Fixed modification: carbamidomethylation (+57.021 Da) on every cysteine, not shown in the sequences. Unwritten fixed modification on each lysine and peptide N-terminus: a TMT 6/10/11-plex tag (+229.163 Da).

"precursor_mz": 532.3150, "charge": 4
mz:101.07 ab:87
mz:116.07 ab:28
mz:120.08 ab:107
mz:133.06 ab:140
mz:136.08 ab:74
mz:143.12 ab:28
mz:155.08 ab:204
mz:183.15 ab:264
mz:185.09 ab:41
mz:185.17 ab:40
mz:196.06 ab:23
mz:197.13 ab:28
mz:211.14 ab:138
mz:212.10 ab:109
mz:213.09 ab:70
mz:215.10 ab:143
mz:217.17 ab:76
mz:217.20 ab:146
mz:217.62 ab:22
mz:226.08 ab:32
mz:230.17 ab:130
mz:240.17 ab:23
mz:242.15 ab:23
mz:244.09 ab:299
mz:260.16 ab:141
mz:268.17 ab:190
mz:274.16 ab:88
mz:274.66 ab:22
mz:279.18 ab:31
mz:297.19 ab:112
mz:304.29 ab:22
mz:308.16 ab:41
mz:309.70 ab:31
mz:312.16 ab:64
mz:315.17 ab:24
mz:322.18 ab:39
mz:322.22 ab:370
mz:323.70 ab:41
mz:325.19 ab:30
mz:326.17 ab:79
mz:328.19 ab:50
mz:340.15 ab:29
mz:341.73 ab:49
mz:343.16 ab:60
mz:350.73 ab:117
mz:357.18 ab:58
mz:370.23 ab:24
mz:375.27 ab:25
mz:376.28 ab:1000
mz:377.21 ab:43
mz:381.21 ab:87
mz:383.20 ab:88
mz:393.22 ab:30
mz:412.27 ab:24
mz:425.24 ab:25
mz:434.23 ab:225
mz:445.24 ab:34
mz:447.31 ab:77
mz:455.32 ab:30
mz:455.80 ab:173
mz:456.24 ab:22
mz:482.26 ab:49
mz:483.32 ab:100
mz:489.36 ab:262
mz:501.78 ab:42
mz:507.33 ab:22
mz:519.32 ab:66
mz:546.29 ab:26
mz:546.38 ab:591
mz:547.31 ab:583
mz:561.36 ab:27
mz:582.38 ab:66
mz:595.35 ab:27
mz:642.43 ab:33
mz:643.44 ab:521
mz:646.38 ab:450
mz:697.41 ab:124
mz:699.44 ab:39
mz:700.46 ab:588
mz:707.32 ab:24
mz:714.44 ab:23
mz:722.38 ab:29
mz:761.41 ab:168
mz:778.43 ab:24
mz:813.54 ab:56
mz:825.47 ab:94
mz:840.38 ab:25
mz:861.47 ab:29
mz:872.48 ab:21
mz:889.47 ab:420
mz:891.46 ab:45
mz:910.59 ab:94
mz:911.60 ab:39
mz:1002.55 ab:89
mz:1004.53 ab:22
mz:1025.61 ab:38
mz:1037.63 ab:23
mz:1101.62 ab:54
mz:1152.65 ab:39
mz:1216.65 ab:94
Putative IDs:
* M[Oxidation]GLVDQLVDPLGPGIK	99%
Molecular formula: C90[13C]8H166N20[15N]2O27S
Theoretical neutral mass: 2125.2223 Da
Mass error: +4.1 ppm
Backbone bonds with an ion: 15 of 15
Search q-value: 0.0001
Protein match: Trifunctional enzyme subunit alpha, mitochondrial (Hadha, Q64428)
Protein's organism: Rattus norvegicus
Neutral mass: 2125.231 Da
Residues whose order the peaks leave open: none
Annotation:
101.07	immonium Q
155.08	int GP
183.15	int PL-CO
185.09	int DP-CO
211.14	int PL
212.10	int GPG
213.09	int DP
215.10	int VD
230.17	cleaved tag
242.15	int QL
244.09	int DQ
268.17	int PLG
312.16	int VDP
322.22	y4++
325.19	int LGPG
326.17	int DPL
328.19	int LVD
343.16	int VDQ
350.73	y5++
357.18	int DQL
370.23	b2-CH4SO
376.28	y1
377.21	b1
383.20	int DPLG
425.24	int LVDP
434.23	b2
455.80	y7++
456.24	int LVDQ
489.36	y2
519.32	a3
546.38	y3
547.31	b3
582.38	b4-CH4SO
643.44	y4
646.38	b4
697.41	b5-CH4SO
700.46	y5
761.41	b5
813.54	y6
825.47	b6-CH4SO
889.47	b6
910.59	y7
1002.55	b7
1025.61	y8
1037.63	b8-CH4SO
1101.62	b8
1152.65	b9-CH4SO
1216.65	b9

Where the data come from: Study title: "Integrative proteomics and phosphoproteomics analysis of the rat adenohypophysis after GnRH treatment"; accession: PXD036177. The sample analysed here came from Rattus norvegicus. Conditions of this sample: material: adenohypophysis; multiplexed conditions: negative control and GnRH (gonadorelin) treated. The proteins had been digested by trypsin. Recorded with HCD fragmentation (instrument: Q Exactive HF).